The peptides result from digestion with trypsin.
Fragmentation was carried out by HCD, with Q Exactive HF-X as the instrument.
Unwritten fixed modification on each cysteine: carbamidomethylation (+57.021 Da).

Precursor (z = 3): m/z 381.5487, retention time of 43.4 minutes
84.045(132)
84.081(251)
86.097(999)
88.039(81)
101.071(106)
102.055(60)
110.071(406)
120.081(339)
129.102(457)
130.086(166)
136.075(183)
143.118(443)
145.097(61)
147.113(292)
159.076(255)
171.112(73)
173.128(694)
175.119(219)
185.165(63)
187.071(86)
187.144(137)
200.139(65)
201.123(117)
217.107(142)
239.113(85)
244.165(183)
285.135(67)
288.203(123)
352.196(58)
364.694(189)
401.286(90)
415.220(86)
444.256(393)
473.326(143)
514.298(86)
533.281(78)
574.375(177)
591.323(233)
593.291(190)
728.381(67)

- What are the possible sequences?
  TVITHFPATR (confidence 0.99)

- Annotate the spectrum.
  86.097 = imm. L/I; 110.071 = imm. H; 120.081 = imm. F; 173.128 = a2; 175.119 = y1; 201.123 = b2; 239.113 = internal TH; 285.135 = internal HF; 352.196 = internal ITH; 364.694 = y6^2; 415.220 = y7^2; 444.256 = y4; 591.323 = y5; 728.381 = y6